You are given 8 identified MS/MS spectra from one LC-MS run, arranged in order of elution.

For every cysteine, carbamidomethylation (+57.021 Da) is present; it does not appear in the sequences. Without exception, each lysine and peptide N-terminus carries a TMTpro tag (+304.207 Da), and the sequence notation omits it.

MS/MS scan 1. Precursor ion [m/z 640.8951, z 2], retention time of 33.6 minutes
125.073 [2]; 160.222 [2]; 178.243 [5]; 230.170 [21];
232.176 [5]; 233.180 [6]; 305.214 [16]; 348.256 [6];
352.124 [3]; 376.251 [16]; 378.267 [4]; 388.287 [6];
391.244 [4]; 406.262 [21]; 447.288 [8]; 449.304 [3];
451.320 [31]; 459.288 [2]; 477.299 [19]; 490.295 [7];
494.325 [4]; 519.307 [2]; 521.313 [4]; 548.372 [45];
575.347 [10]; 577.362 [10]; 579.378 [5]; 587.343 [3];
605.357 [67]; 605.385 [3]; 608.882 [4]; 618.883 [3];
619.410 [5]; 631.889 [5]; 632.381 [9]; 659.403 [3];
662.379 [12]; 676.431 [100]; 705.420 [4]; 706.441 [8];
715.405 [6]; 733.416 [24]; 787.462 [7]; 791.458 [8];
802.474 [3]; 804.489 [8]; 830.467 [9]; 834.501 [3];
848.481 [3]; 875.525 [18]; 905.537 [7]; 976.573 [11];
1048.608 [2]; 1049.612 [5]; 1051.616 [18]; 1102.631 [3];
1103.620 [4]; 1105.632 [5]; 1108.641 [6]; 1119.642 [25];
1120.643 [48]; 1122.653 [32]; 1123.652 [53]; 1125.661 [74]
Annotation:
m/z 548.372: y2+
m/z 451.320: y1+
m/z 733.416: b5+
m/z 305.214: cleaved tag
m/z 376.251: b1+
m/z 662.379: b4+
m/z 575.347: b3+
m/z 830.467: b6+
m/z 632.381: precursor-NH3++
m/z 447.288: b2+
m/z 706.441: y4+
m/z 905.537: y6+
m/z 715.405: b5-H2O+
m/z 348.256: a1+
m/z 619.410: y3+
m/z 631.889: precursor-H2O++
m/z 705.420: a5+
m/z 834.501: y5+
m/z 802.474: a6+
Candidate: AAQSAPK
How sure: high, 99%

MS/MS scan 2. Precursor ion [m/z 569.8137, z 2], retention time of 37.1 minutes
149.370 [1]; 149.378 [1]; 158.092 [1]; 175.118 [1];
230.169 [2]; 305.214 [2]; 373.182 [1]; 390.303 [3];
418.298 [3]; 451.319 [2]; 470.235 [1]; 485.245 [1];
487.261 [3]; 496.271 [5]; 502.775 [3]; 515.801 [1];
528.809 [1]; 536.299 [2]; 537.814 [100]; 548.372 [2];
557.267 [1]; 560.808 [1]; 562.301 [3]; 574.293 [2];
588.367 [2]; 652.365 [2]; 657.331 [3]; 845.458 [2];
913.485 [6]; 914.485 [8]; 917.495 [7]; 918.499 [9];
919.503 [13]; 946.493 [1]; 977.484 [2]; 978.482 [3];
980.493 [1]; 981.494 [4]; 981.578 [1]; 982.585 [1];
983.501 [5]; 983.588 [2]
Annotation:
m/z 537.814: precursor-CH4SO++
m/z 418.298: b1+
m/z 390.303: a1+
m/z 657.331: y7-CH4SO+
m/z 487.261: y5+
m/z 652.365: b3+
m/z 574.293: y6+
m/z 305.214: cleaved tag
m/z 588.367: b3-CH4SO+
m/z 175.118: y1+
m/z 158.092: y1-NH3+
m/z 557.267: y6-NH3+
m/z 470.235: y5-NH3+
m/z 373.182: y4-NH3+
m/z 946.493: b7-H2O+
m/z 560.808: precursor-H2O++
Candidate: LM(+15.99)SPTGGR
How sure: fairly high, 90%

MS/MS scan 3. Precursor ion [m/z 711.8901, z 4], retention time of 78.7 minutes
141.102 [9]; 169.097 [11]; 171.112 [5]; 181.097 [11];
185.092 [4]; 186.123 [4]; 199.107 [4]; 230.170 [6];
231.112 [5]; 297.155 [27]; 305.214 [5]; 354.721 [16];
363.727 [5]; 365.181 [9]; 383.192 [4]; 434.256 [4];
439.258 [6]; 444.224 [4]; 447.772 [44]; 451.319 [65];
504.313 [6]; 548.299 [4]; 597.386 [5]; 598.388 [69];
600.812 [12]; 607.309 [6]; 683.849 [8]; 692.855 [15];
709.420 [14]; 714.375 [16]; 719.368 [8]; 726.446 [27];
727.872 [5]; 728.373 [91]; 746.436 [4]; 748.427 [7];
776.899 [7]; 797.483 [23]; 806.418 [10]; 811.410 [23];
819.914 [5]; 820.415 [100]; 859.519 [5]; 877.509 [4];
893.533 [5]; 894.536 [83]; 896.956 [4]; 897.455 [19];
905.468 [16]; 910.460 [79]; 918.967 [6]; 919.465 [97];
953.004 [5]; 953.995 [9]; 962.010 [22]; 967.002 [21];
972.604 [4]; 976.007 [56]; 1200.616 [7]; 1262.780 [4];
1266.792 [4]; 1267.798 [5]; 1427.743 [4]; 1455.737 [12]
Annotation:
m/z 820.415: b13++
m/z 919.465: b15++
m/z 728.373: b11++
m/z 894.536: y5+
m/z 910.460: b15-H2O++
m/z 598.388: y2+
m/z 451.319: y1+
m/z 976.007: b16++
m/z 447.772: y5++
m/z 726.446: y3+
m/z 297.155: int PAQ
m/z 811.410: b13-H2O++
m/z 797.483: y4+
m/z 967.002: b16-H2O++
m/z 692.855: b10++
m/z 709.420: y3-NH3+
m/z 1455.737: b11+
m/z 600.812: b8++
m/z 169.097: int AP
m/z 181.097: int PT-H2O
m/z 141.102: int AP-CO
m/z 683.849: b10-H2O++
m/z 719.368: b11-H2O++
m/z 1200.616: b8+
m/z 748.427: b4+
m/z 776.899: b12++
m/z 504.313: y6++
m/z 439.258: y5-NH3++
m/z 171.112: int PT-CO
m/z 363.727: y3++
m/z 305.214: cleaved tag
m/z 199.107: int PT
m/z 877.509: y5-NH3+
m/z 1427.743: a11+
m/z 434.256: b1+
m/z 444.224: int PAQF
m/z 185.092: int PS
m/z 383.192: int PSPT
Candidate: EASRPPEEPSAPSPTLPAQFK
How sure: high, 99%

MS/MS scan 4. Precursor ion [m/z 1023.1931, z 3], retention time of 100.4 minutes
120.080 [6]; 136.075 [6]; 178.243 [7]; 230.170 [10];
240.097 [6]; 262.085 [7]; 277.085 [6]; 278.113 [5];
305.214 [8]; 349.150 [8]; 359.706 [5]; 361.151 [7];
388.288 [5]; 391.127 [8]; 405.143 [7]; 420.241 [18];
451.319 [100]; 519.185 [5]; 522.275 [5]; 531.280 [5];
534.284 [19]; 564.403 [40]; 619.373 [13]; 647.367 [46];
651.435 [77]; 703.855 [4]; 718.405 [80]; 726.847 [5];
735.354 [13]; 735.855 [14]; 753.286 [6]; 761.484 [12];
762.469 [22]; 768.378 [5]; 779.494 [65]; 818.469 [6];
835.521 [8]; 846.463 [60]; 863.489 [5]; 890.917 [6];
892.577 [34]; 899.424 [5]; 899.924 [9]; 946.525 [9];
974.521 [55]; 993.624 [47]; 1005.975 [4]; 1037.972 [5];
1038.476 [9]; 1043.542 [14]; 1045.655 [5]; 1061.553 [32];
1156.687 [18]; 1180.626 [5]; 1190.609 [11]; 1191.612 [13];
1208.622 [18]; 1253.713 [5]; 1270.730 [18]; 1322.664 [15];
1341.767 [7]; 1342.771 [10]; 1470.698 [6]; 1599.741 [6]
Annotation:
m/z 451.319: y1+
m/z 718.405: b4+
m/z 651.435: y3+
m/z 779.494: y4+
m/z 846.463: b5+
m/z 974.521: b6+
m/z 993.624: y6+
m/z 647.367: b3+
m/z 564.403: y2+
m/z 892.577: y5+
m/z 1061.553: b7+
m/z 762.469: y4-NH3+
m/z 534.284: b2+
m/z 1270.730: y8+
m/z 420.241: b1+
m/z 1156.687: y7+
m/z 1208.622: b8+
m/z 1322.664: b9+
m/z 1043.542: b7-H2O+
m/z 619.373: a3+
m/z 1191.612: b8-H2O+ iso1
m/z 761.484: y4-H2O+
m/z 1190.609: b8-H2O+
m/z 1342.771: y9+ iso1
m/z 946.525: a6+
m/z 305.214: cleaved tag
m/z 391.127: int NM(+15.99)E
m/z 349.150: int SFN
m/z 262.085: int NM(+15.99)
m/z 405.143: int M(+15.99)EQ
m/z 1341.767: y9+
m/z 120.080: imm F
m/z 277.085: int M(+15.99)E
m/z 136.075: imm Y
m/z 818.469: a5+
m/z 278.113: int NY
m/z 1180.626: a8+
m/z 519.185: int NM(+15.99)EQ
m/z 1253.713: y8-NH3+
Candidate: DNLAQQSFNM(+15.99)EQANYTIQSLK
How sure: high, 99%

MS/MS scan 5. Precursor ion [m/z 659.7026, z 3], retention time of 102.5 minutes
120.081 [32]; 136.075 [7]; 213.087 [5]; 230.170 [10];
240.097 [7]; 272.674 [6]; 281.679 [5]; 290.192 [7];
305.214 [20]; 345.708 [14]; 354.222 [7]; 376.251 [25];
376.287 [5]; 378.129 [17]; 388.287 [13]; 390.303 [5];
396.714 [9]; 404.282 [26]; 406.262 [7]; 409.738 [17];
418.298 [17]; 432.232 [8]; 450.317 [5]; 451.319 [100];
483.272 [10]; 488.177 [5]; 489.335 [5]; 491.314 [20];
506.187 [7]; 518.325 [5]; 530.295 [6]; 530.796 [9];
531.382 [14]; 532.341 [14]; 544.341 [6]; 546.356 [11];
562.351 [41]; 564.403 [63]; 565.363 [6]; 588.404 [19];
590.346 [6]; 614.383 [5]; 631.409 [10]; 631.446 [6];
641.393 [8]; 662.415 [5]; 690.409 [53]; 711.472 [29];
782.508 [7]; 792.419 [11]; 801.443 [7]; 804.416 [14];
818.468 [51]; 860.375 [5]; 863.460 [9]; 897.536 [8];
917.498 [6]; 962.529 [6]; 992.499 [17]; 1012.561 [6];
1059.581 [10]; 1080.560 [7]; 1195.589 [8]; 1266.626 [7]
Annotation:
m/z 451.319: y1+
m/z 564.403: y2+
m/z 690.409: b4+
m/z 818.468: b5+
m/z 562.351: b3+
m/z 120.081: imm F
m/z 711.472: y3+
m/z 404.282: b1+
m/z 305.214: cleaved tag
m/z 491.314: b2+
m/z 378.129: int FDD
m/z 1195.589: b8+
m/z 897.536: y5+
m/z 1266.626: b9+
m/z 782.508: y4+
m/z 506.187: int QFDD
m/z 1080.560: b7+
m/z 801.443: b5-NH3+
m/z 544.341: b3-H2O+
m/z 1012.561: y6+
m/z 662.415: a4+
m/z 376.287: a1+
Candidate: VSAQQFDDAFLK
How sure: high, 99%

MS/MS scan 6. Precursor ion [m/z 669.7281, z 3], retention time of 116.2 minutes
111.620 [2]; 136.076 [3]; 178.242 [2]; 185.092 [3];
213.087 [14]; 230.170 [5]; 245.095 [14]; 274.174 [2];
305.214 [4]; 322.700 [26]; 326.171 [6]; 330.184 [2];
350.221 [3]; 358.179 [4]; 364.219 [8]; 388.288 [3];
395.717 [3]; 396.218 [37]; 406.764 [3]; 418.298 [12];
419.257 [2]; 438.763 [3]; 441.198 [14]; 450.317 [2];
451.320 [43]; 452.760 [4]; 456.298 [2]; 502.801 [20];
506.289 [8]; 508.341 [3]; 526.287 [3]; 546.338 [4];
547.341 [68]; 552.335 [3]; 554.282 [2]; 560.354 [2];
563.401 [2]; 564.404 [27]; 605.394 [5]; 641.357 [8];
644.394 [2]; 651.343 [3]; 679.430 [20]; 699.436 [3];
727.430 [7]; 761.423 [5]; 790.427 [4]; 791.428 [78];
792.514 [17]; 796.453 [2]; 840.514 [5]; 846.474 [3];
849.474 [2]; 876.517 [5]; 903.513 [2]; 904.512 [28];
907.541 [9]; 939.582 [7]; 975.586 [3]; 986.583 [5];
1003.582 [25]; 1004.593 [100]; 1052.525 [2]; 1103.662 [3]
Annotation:
m/z 1004.593: y6+
m/z 791.428: b4+
m/z 547.341: b2+
m/z 451.320: y1+
m/z 904.512: b5+
m/z 564.404: y2+
m/z 1003.582: b6+
m/z 502.801: y6++
m/z 679.430: y3+
m/z 792.514: y4+
m/z 213.087: int PD
m/z 441.198: int PDLD
m/z 245.095: int PM(+15.99)
m/z 418.298: b1+
m/z 907.541: y5+
m/z 939.582: b6-CH4SO+
m/z 727.430: b4-CH4SO+
m/z 326.171: int PDL
m/z 840.514: b5-CH4SO+
m/z 876.517: a5+
m/z 986.583: y6-H2O+
m/z 358.179: int PM(+15.99)I
m/z 305.214: cleaved tag
m/z 975.586: a6+
m/z 185.092: int PD-CO
m/z 552.335: y7++
m/z 1103.662: y7+
m/z 554.282: int PDLDL
m/z 644.394: b3+
Candidate: LEPM(+15.99)IVPDLDLK
How sure: high, 99%

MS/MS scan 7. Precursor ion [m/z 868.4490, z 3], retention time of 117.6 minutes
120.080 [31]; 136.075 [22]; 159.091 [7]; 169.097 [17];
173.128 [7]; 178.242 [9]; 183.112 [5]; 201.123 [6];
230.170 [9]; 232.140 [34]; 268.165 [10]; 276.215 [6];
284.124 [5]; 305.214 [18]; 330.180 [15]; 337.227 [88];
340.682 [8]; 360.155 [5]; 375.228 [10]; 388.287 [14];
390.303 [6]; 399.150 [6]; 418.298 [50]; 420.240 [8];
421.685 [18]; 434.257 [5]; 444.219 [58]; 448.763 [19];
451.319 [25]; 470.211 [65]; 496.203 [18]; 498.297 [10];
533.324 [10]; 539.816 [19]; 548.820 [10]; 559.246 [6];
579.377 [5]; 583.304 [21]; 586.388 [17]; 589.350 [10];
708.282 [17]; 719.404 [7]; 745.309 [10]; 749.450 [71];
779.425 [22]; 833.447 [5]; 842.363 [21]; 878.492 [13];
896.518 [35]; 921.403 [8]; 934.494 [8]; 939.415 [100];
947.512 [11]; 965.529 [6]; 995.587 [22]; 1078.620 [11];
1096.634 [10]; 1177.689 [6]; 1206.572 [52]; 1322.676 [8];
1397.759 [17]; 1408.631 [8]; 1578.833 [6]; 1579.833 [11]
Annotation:
m/z 939.415: y9+
m/z 749.450: b4+
m/z 470.211: y9++
m/z 444.219: y4+
m/z 1206.572: y12+
m/z 418.298: b1+
m/z 896.518: b5+
m/z 232.140: y2+
m/z 120.080: imm F
m/z 995.587: b6+
m/z 136.075: imm Y
m/z 842.363: y8+
m/z 305.214: cleaved tag
m/z 421.685: y8++
m/z 496.203: int PPGED
m/z 586.388: b3+
m/z 1397.759: b10+
m/z 169.097: int PA
m/z 1078.620: b7-H2O+
m/z 745.309: y7+
m/z 268.165: int PAV
m/z 1096.634: b7+
m/z 1408.631: y14+
m/z 921.403: y9-H2O+
m/z 173.128: int VT-CO
m/z 559.246: y5+
m/z 390.303: a1+
m/z 201.123: int VT
m/z 1177.689: b8-H2O+
m/z 399.150: int PGED
m/z 284.124: int DPA
m/z 183.112: int VT-H2O
Candidate: IPAYFVTVSDPAVPPGEDPDGR
How sure: high, 99%

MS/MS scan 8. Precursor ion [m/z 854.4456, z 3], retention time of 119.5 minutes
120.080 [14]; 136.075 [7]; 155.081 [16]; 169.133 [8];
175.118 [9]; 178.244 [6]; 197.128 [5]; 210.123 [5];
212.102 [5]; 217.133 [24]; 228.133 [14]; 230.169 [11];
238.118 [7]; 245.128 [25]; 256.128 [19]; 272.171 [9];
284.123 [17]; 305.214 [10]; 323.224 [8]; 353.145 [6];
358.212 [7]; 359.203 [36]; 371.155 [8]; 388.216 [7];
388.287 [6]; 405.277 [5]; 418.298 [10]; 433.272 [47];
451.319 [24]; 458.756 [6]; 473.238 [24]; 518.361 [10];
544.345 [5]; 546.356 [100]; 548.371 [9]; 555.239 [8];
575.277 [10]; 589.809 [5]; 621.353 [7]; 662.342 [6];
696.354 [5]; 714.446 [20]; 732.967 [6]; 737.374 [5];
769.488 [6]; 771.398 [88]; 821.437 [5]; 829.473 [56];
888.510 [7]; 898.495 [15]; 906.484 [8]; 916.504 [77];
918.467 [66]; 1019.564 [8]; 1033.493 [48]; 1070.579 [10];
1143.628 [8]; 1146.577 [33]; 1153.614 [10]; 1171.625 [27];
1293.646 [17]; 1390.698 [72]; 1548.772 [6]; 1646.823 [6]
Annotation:
m/z 546.356: b2+
m/z 771.398: y7+
m/z 916.504: b6+
m/z 1390.698: y12+
m/z 918.467: y8+
m/z 829.473: b5+
m/z 1033.493: y9+
m/z 433.272: b1+
m/z 359.203: y3+
m/z 1146.577: y10+
m/z 1171.625: b9+
m/z 245.128: int PF
m/z 473.238: int PFLD
m/z 217.133: int PF-CO
m/z 714.446: b4+
m/z 256.128: int PGT
m/z 284.123: int PAD
m/z 1293.646: y11+
m/z 155.081: int PG
m/z 898.495: b6-H2O+
m/z 120.080: imm F
m/z 575.277: y5+
m/z 305.214: cleaved tag
m/z 518.361: a2+
m/z 1153.614: b9-H2O+
m/z 1070.579: b8+
m/z 175.118: y1+
m/z 272.171: y2+
m/z 169.133: int PV-CO
m/z 371.155: int PADS
m/z 1143.628: a9+
m/z 358.212: int PFL
m/z 888.510: a6+
m/z 238.118: int PGT-H2O
m/z 1548.772: y14+
m/z 405.277: a1+
m/z 197.128: int PV
m/z 737.374: y13-H2O++
Candidate: QLPADSPGTPFLDFPVTDSPR
How sure: high, 99%

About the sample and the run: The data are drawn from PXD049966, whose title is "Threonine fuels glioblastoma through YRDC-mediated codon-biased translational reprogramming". The sample derives from Homo sapiens. The study asks how threonine and the tRNA t6A-modifying enzyme YRDC support elevated translation in glioblastoma stem cells. Proteomes of patient-derived glioblastoma stem cells grown in control or threonine-altered medium were compared using multiplexed TMTpro labelling. Sample conditions: strain: GSC456; material: glioblastoma stem cells; health: glioblastoma; fraction: 04. The proteins were cleaved with trypsin. Setup: Orbitrap Fusion Lumos, HCD.